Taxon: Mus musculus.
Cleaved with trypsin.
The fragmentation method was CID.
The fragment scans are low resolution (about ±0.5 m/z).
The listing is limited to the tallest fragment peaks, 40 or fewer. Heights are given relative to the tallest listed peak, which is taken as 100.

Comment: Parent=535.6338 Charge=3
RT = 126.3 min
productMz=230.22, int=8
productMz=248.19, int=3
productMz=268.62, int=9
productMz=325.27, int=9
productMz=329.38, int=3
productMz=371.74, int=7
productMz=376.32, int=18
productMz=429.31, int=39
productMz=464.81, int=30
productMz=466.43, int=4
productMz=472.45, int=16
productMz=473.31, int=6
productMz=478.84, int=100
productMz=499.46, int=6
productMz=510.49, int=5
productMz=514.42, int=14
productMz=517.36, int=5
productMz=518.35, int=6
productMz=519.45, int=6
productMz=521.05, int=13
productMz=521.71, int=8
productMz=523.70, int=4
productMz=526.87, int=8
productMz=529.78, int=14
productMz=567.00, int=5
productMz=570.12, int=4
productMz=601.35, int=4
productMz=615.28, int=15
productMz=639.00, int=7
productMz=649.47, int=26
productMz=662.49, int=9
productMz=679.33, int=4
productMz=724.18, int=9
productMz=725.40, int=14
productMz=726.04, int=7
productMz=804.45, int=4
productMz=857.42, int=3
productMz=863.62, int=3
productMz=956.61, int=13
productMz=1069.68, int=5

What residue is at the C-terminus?
Lysine (K).

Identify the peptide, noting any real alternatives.
(tmt)-VHFEDVLC(cam)K(tmt), probability 99%

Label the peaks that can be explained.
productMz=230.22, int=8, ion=?
productMz=248.19, int=3, ion=?
productMz=268.62, int=9, ion=y2(2+)
productMz=325.27, int=9, ion=y3(2+)
productMz=329.38, int=3, ion=b1
productMz=371.74, int=7, ion=b4(2+)
productMz=376.32, int=18, ion=y1
productMz=429.31, int=39, ion=b5(2+)
productMz=464.81, int=30, ion=?
productMz=466.43, int=4, ion=b2
productMz=472.45, int=16, ion=?
productMz=473.31, int=6, ion=?
productMz=478.84, int=100, ion=b6(2+)
productMz=499.46, int=6, ion=?
productMz=510.49, int=5, ion=?
productMz=514.42, int=14, ion=?
productMz=517.36, int=5, ion=?
productMz=518.35, int=6, ion=y2-H2O
productMz=519.45, int=6, ion=?
productMz=521.05, int=13, ion=?
productMz=521.71, int=8, ion=?
productMz=523.70, int=4, ion=?
productMz=526.87, int=8, ion=?
productMz=529.78, int=14, ion=precursor-H2O(3+)
productMz=567.00, int=5, ion=?
productMz=570.12, int=4, ion=?
productMz=601.35, int=4, ion=?
productMz=615.28, int=15, ion=b8(2+)
productMz=639.00, int=7, ion=y8(2+)
productMz=649.47, int=26, ion=y3
productMz=662.49, int=9, ion=?
productMz=679.33, int=4, ion=?
productMz=724.18, int=9, ion=?
productMz=725.40, int=14, ion=?
productMz=726.04, int=7, ion=?
productMz=804.45, int=4, ion=?
productMz=857.42, int=3, ion=b5
productMz=863.62, int=3, ion=y5
productMz=956.61, int=13, ion=b6
productMz=1069.68, int=5, ion=b7

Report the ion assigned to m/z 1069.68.
At m/z 1069.68 the ion is b7, which denotes the first 7 residues (VHFEDVL), charge 1+.

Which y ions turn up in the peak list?
y1, y2, y3, y5 and y8.

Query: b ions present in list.
b1, b2, b4, b5, b6, b7 and b8.

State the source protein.
Protein Niban 2 (Niban2, Q8R1F1), residues 285 to 293.